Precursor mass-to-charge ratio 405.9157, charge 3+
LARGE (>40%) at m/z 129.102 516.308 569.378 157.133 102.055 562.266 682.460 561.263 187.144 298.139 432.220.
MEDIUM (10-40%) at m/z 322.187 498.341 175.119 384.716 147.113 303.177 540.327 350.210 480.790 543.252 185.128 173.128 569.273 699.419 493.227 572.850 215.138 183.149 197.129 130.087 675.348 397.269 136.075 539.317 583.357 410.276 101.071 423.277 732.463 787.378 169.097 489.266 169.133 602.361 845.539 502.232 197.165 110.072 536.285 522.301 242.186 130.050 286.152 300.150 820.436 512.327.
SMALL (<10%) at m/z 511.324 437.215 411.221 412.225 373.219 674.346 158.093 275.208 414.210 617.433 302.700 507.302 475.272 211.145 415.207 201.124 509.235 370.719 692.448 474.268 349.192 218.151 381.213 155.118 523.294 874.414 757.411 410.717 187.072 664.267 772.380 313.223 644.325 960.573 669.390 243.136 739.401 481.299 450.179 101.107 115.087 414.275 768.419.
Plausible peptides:
1) ALADLDKTIKK	firm, 99%
Modified residues: none
Elemental formula: C54H98N14O17
Calculated mass: 1214.7234 Da
Mass error: +1.5 ppm
Backbone bonds with an ion: 8 of 10
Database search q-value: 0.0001
Protein match: Uncharacterized protein (Amuc_1473, B2UL22)
Protein's organism: Akkermansia muciniphila
Order taken from the database: K7-I9
Fragment ions: 147.11 is y1 +K, 275.21 is y2 +K, 617.43 is y5 +KTI, 732.46 is y6 +D, 845.54 is y7 +L, 423.28 is y7(2+), 960.57 is y8 +D, 480.79 is y8(2+), 516.31 is y9(2+) +A, 572.85 is y10(2+) +L, 185.13 is b2 +AL, 129.10 is y1-H2O, 130.09 is y1-NH3, 414.28 is y7-H2O(2+), 507.30 is y9-H2O(2+), 157.13 is a2, 101.11 is imm(K)
Likely co-fragmented peptide: KLAPLIR (2+), giving 175.12 is y1, 242.19 is b2, 313.22 is b3, 410.28 is b4, 498.34 is y4, 569.38 is y5, 682.46 is y6

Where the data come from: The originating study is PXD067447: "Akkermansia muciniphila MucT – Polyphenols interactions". Species of origin: Akkermansia muciniphila ATCC BAA-835. Sample details: strain: MucT (ATCC BAA-835); material: cells; medium: basal medium; treatment: vehicle control; time: 12 h. The peptides come from proteins digested with trypsin. Fragmentation by HCD; spectra measured on Orbitrap Exploris 480.